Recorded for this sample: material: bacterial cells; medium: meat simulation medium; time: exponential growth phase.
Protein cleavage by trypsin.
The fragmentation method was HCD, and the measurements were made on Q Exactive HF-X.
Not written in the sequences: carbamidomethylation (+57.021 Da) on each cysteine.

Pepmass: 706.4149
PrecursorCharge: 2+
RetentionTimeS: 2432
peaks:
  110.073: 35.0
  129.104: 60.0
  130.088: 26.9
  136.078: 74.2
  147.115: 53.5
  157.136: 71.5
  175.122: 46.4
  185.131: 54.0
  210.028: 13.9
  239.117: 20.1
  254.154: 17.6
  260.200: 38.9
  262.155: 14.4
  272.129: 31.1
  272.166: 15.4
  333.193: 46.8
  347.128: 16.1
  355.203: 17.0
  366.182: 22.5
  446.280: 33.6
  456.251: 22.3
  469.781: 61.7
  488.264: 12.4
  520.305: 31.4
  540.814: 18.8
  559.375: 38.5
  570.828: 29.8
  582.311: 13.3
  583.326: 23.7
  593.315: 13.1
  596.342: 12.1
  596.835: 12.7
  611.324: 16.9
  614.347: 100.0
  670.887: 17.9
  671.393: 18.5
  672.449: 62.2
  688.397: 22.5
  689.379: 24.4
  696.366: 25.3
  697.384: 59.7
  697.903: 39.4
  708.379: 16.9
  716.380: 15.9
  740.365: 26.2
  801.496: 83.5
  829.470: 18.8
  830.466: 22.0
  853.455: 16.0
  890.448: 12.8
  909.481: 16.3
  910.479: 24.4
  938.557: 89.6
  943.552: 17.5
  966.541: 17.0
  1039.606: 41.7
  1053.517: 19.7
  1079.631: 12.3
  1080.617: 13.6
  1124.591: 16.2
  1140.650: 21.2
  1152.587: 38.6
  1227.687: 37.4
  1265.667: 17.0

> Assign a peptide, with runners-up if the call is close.
1. ALSTTHEILIASR (probable)

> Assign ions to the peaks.
y1	175.122
y2	262.155
y3	333.193
y4	446.280
y6	672.449
y7	801.496
y8	938.557
y8²⁺	469.781
y9	1039.606
y9²⁺	520.305
y10	1140.650
y10²⁺	570.828
y11	1227.687
y11²⁺	614.347
y12²⁺	670.887
b2	185.131
b3	272.166
b6	611.324
b7	740.365
b8	853.455
b9	966.541
b10	1079.631
b3-H2O	254.154
b4-H2O	355.203
b5-H2O	456.251
b6-H2O	593.315
a2	157.136
a6	583.326
precursor-NH3²⁺	697.903
internal TH	239.117
imm. H	110.073
y12²⁺ M+1	671.393

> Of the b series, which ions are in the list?
b2, b3, b6, b7, b8, b9 and b10.